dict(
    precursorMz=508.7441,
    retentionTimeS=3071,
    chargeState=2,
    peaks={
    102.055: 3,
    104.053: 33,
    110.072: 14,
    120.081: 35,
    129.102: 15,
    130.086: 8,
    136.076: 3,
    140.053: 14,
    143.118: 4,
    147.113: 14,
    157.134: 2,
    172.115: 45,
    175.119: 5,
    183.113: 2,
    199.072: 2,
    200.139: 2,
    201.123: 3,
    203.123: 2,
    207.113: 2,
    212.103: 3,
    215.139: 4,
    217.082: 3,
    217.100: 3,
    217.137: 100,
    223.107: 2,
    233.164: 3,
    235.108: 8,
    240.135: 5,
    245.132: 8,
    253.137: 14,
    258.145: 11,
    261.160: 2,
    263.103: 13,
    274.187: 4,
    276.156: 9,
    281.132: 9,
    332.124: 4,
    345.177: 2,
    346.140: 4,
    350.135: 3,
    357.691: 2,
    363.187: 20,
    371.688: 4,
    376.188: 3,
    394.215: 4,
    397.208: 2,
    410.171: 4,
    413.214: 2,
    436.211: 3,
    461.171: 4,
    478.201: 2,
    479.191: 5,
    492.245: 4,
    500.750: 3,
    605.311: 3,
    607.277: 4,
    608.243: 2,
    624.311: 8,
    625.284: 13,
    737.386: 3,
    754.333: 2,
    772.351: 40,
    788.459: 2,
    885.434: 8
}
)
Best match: MIFDFSEK (almost certain)
Modified residues: none
Explained intensity: 66%
Cleavages seen: 6 of 7
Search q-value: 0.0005
Protein: Bruno 1, isoform F (bru1, Q8IP89)
Taxon: Drosophila melanogaster
Order taken from the database: D4-F5
What each peak is: y1 at 147.113; y2 at 276.156; y3 at 363.187; y5 at 625.284; y6 at 772.351; y7 at 885.434; b2 at 245.132; y1-H2O at 129.102; y1-NH3 at 130.086; y2-H2O at 258.145; y3-H2O at 345.177; y4-H2O at 492.245; y5-H2O at 607.277; y6-H2O at 754.333; a2 at 217.137; int SE-H2O at 199.072; int FS-CO at 207.113; int SE at 217.082; int IF-CO at 233.164; int FS at 235.108; int IF at 261.160; int FD at 263.103; int DFS-H2O at 332.124; int DFS at 350.135; int IFD at 376.188; int FDF at 410.171; imm(E) at 102.055; imm(M) at 104.053; imm(F) at 120.081

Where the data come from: The sample analysed here came from Drosophila melanogaster. Sample conditions: strain: w1118; material: ovary; genotype: wild type (control); time: 3-5 days old; treatment: Nxf3 immunoprecipitation; extract: anti-Nxf3 immunoprecipitate, on-bead trypsin digest. enzyme=trypsin. For these measurements the instrument was Q Exactive HF and fragmentation was done by HCD.